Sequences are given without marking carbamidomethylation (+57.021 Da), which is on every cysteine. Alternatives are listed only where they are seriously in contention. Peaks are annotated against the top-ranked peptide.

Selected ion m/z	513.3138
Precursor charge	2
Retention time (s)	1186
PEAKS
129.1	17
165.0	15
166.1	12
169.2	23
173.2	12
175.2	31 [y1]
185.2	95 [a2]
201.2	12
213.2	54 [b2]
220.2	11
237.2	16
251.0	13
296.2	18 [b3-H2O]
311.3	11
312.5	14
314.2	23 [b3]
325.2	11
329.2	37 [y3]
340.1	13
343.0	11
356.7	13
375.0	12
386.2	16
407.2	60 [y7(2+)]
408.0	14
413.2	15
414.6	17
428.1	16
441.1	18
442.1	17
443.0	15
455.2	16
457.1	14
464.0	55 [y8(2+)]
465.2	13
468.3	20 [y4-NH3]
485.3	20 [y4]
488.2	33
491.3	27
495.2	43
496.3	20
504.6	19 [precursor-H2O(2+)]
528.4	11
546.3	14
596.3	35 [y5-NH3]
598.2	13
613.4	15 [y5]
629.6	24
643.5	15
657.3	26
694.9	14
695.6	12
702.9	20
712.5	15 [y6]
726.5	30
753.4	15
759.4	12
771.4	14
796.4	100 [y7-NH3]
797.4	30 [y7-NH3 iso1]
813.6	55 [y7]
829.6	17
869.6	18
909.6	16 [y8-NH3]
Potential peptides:
* VITVQRPGR	0.99
Molecular formula: C44H80N16O12 | Precursor mass error: -1.1 ppm | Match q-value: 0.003 | From protein: Laminin subunit beta-1 (LAMB1, P07942) | Protein's organism: Homo sapiens | Specificity: one end was not made by the enzyme

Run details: Sample: Homo sapiens. Sample details: run type: fraction series; strain: HCCLM3; material: cultured cells; health: hepatocellular carcinoma; medium: DMEM with 10% fetal bovine serum; extract: whole-cell lysate tryptic peptides, high-pH reversed-phase fractionated; fraction: 6. The enzyme used for digestion was trypsin. Instrument = Q Exactive HF; fragmentation = HCD. Expect fragment mass errors of up to 0.5 m/z.